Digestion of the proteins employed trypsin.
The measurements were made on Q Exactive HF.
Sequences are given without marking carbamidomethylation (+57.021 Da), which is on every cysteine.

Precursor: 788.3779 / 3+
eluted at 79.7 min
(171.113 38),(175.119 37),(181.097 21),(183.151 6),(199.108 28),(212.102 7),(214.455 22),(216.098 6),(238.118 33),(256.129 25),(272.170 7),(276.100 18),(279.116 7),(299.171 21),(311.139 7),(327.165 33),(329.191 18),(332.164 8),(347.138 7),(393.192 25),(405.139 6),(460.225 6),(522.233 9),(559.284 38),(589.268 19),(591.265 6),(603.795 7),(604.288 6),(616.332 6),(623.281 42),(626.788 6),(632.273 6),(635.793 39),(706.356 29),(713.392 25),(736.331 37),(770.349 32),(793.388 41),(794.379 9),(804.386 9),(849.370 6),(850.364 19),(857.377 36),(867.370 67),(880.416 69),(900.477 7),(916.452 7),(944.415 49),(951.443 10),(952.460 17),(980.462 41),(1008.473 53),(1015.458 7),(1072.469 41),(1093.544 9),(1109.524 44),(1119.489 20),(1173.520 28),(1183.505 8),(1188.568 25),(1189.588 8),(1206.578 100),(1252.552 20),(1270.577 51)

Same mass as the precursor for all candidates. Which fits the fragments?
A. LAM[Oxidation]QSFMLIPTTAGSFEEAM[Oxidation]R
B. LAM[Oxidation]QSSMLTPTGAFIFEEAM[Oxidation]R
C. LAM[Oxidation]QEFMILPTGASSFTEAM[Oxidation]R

Answer C: LAM[Oxidation]QEFMILPTGASSFTEAM[Oxidation]R. Matched b and y ions by option: 6 for A, 6 for B and 20 for C.

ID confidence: 99%
Labelled peaks:
PT-CO internal 171.113
y1 175.119
PT-H2O internal 181.097
PT internal 199.108
GAS internal 216.098
PTG-H2O internal 238.118
PTG internal 256.129
M[Oxidation]Q internal 276.100
FM internal 279.116
PTGA internal 327.165
y3-CH4SO 329.191
b3 332.164
AM[Oxidation]Q internal 347.138
y3 393.192
b4 460.225
y4 522.233
y5-CH4SO 559.284
b5 589.268
y12-CH4SO²⁺ 603.795
y5 623.281
y12-H2O²⁺ 626.788
y12²⁺ 635.793
y6-CH4SO 706.356
b6 736.331
y6 770.349
y7-CH4SO 793.388
b7-H2O 849.370
y7 857.377
b7 867.370
y8-CH4SO 880.416
y8 944.415
y17²⁺ 952.460
b8 980.462
y10-CH4SO 1008.473
y9 1015.458
y10 1072.469
b9 1093.544
y11-CH4SO 1109.524
y11 1173.520
y12-CH4SO 1206.578
y12-H2O 1252.552
y12 1270.577